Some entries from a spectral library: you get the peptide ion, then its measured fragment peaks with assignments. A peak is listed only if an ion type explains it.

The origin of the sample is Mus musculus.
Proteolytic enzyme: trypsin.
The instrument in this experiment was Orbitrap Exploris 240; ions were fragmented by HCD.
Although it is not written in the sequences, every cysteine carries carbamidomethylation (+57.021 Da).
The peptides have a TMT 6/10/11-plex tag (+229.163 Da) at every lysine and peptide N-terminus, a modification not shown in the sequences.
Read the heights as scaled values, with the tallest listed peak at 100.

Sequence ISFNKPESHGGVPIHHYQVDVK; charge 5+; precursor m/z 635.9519
> 110.07 (100) imm. H
> 524.82 (25) b5++
> 637.87 (24) b7++
> 681.38 (24) b8++
> 475.34 (19) y2
> 230.17 (18) whole tag
> 538.29 (18) b11+++
> 590.36 (17) y3
> 689.43 (16) y4
> 980.54 (15) y6
> 856.47 (15) b12++
> 817.48 (15) y5
> 376.27 (15) y1
> 571.31 (14) b12+++
> 519.29 (11) b10+++
> 627.83 (10) y8++
> 806.93 (10) b11++
> 732.90 (10) y10++
> 672.38 (9) b8-H2O++
> 136.07 (9) imm. Y
> 961.53 (8) b14++
> 559.30 (8) y7++
> 800.46 (7) y5-NH3
> 120.08 (6) imm. F
> 1117.60 (5) y7
> 348.20 (4) PIH internal
> 301.12 (4) HY internal
> 577.35 (4) b3
> 749.91 (4) b9++
> 839.45 (4) y13++
> 905.49 (3) b13++ 13C
> 275.12 (3) HH internal
> 687.38 (3) b15+++ 13C
> 343.25 (3) b1
> 485.25 (3) PIHH internal
> 273.13 (3) HY-CO internal
> 430.28 (3) b2
> 247.13 (2) HH-CO internal
> 292.12 (2) YQ internal
> 500.28 (2) b9+++
> 778.42 (2) b10++
> 904.99 (2) b13++
> 687.04 (2) b15+++
Match confidence: 0.99

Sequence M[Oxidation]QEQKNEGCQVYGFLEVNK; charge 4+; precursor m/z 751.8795
> 490.31 (100) y2
> 120.08 (83) imm. F
> 854.90 (63) b10++ 13C
> 589.38 (61) y3
> 718.42 (55) y4
> 136.07 (44) imm. Y
> 854.40 (44) b10++
> 230.17 (39) whole tag
> 376.27 (30) y1
> 904.43 (30) b11++ 13C
> 682.35 (23) b7++ 13C
> 903.93 (21) b11++
> 681.85 (19) b7++
> 1013.97 (18) b13++
> 831.50 (18) y5
> 790.87 (17) b9++ 13C
> 560.31 (17) b5++
> 790.37 (13) b9++
> 710.86 (13) b8++ 13C
> 710.36 (13) b8++
> 617.33 (11) b6++
> 243.13 (11) LE internal
> 473.29 (11) y2-NH3
> 985.96 (10) b12++ 13C
> 700.41 (10) y4-H2O
> 1035.59 (7) y7
> 985.46 (6) b12++
> 634.30 (5) b3
> 1198.65 (5) y8
Match confidence: 0.99

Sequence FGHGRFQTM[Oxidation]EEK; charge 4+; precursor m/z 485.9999
> 376.27 (100) y1
> 530.28 (65) b7++
> 110.07 (57) imm. H
> 505.31 (56) y2
> 571.80 (50) b8-H2O++
> 434.25 (48) b2
> 230.17 (47) whole tag
> 634.35 (47) y3
> 616.34 (36) y3-H2O
> 580.80 (29) b8++
> 353.86 (26) b7+++
> 392.72 (20) b5++
> 384.21 (16) b5-NH3++
> 466.25 (16) b6++
> 377.23 (12) b1
> 286.16 (10) b3++
> 120.08 (10) imm. F
> 387.54 (9) b8+++
> 521.77 (9) b7-NH3++
> 571.31 (8) b3
> 457.74 (8) b6-NH3++
> 349.24 (6) a1
> 717.39 (6) y4-CH4SO
> 767.40 (5) b5-NH3
Match confidence: 0.99

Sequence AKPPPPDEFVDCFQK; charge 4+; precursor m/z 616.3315
> 645.87 (100) b8++
> 120.08 (97) imm. F
> 581.35 (72) b7++
> 504.33 (44) y2
> 376.27 (39) y1
> 658.45 (34) b2
> 719.40 (28) b9++
> 651.39 (26) y3
> 230.17 (23) whole tag
> 329.73 (21) b2++
> 926.44 (19) y5
> 378.26 (18) b3++
> 811.42 (15) y4
> 487.30 (14) y2-NH3
> 133.04 (11) imm. C(cam)
> 633.28 (9) PPPPDE internal
> 426.78 (8) b4++
> 630.46 (7) a2
> 504.24 (7) PPPPD internal
> 826.94 (7) b11++ 13C
> 755.51 (6) b3
> 276.06 (5) DC internal
> 826.44 (5) b11++
> 1290.73 (5) b8
> 439.17 (4) PPDE internal
> 301.20 (4) b1
> 486.32 (3) y2-H2O
> 244.15 (3) y2-NH3++
> 768.93 (3) b10++
> 407.19 (3) PPPD internal
> 215.10 (3) VD internal
> 536.23 (2) PPPDE internal
Match confidence: 0.99

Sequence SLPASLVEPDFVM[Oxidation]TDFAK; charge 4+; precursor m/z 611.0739
> 685.40 (100) b5
> 667.39 (68) b5-H2O
> 798.48 (56) b6
> 447.31 (55) y2
> 430.28 (53) b2
> 594.37 (50) y3
> 213.08 (45) PD internal
> 598.37 (44) b4
> 376.27 (43) y1
> 120.08 (43) imm. F
> 360.15 (34) PDF internal
> 810.44 (27) y5
> 893.48 (27) y6-CH4SO
> 709.40 (25) y4
> 230.17 (14) whole tag
> 317.20 (14) b1
> 770.48 (13) a6
> 657.40 (13) a5
> 402.28 (12) a2
> 780.47 (11) b6-H2O
> 1026.59 (11) b8
> 235.10 (11) DF-CO internal
> 897.54 (10) b7
> 570.37 (9) a4
> 957.48 (9) y6
> 185.09 (9) PD-CO internal
> 201.12 (8) SL internal
> 459.22 (8) PDFV internal
> 229.11 (8) VE internal
> 992.54 (8) y7-CH4SO
> 792.43 (6) y5-H2O
> 263.10 (5) DF internal
> 249.09 (5) M[Oxidation]T internal
> 412.27 (5) b2-H2O
> 173.13 (5) SL-CO internal
> 606.25 (4) PDFVM[Oxidation] internal
> 219.15 (4) FV-CO internal
> 217.08 (4) TD internal
> 939.47 (3) y6-H2O
> 527.33 (3) b3
> 247.14 (3) FV internal
> 231.08 (3) M[Oxidation]T-H2O internal
> 247.11 (3) VM[Oxidation] internal
Match confidence: 0.99

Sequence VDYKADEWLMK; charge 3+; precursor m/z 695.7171
> 230.17 (100) whole tag
> 575.82 (63) b6++
> 376.27 (46) y1
> 444.26 (43) b2
> 507.31 (42) y2
> 640.34 (34) b7++
> 620.39 (33) y3
> 935.51 (26) y5
> 733.38 (22) b8++
> 806.47 (22) y4
> 821.95 (18) y9++ 13C
> 821.44 (16) y9++
> 790.42 (15) b9++ 13C
> 1121.56 (15) y7
> 329.23 (14) b1
> 301.24 (13) a1
> 789.92 (12) b9++
> 1050.53 (12) y6
> 879.46 (11) y10++ 13C
> 482.79 (10) b4++
> 707.38 (10) DYKA internal
> 1150.63 (9) b6
> 878.96 (9) y10++
> 159.09 (9) imm. W
> 1279.67 (8) b7
> 607.32 (8) b3
> 917.50 (8) y5-H2O
> 518.31 (6) b5++
Match confidence: 0.99